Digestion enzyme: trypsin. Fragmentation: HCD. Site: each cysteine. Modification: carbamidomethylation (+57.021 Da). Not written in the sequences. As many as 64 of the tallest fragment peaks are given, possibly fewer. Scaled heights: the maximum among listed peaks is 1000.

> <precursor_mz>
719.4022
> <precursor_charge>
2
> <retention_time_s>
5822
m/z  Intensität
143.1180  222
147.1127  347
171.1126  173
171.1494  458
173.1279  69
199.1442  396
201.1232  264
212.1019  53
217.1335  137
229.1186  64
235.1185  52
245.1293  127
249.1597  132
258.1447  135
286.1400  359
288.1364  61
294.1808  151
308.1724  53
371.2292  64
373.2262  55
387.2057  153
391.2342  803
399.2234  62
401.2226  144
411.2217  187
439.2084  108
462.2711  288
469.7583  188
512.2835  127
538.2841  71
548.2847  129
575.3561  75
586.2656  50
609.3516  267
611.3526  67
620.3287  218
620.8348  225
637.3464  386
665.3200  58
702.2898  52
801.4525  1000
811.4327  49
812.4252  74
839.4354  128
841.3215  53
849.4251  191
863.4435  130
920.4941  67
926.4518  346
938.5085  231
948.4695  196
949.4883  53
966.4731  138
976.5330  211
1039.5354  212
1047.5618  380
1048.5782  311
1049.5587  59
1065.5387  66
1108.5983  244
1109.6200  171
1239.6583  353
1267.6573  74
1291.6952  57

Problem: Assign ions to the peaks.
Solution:
| m/z | ion |
|---|---|
| 143.1180 | int. GL-CO |
| 147.1127 | y1 |
| 171.1126 | int. GL |
| 171.1494 | a2 |
| 199.1442 | b2 |
| 217.1335 | int. PF-CO |
| 235.1185 | int. HP |
| 245.1293 | int. PF |
| 288.1364 | int. VMG |
| 294.1808 | y2 |
| 308.1724 | int. GLH |
| 373.2262 | y3-H2O |
| 387.2057 | b4 |
| 391.2342 | y3 |
| 401.2226 | y7++ |
| 411.2217 | int. PEIA |
| 439.2084 | int. MGLH |
| 462.2711 | y4 |
| 469.7583 | y8++ |
| 575.3561 | y5 |
| 609.3516 | a6 |
| 620.3287 | y11++ |
| 620.8348 | y11++ isotope |
| 637.3464 | b6 |
| 801.4525 | y7 |
| 863.4435 | b8 |
| 920.4941 | y8-H2O |
| 938.5085 | y8 |
| 976.5330 | b9 |
| 1047.5618 | b10 |
| 1239.6583 | y11 |
| 1291.6952 | b12 |

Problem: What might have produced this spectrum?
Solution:
#1 VVMGLHPEIAPFK (confidence 0.99)

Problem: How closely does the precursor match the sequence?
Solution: The calculated m/z comes out at 719.3998, for an error of +3.4 ppm.

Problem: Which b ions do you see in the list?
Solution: b2, b4, b6, b8, b9, b10 and b12.

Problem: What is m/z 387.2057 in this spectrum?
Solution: m/z 387.2057 represents b4, namely the first 4 residues (VVMG), charge 1+.

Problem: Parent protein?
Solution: Glycine--tRNA ligase (glyQS, Q6MNT9, Bdellovibrio bacteriovorus), residues 338 to 350.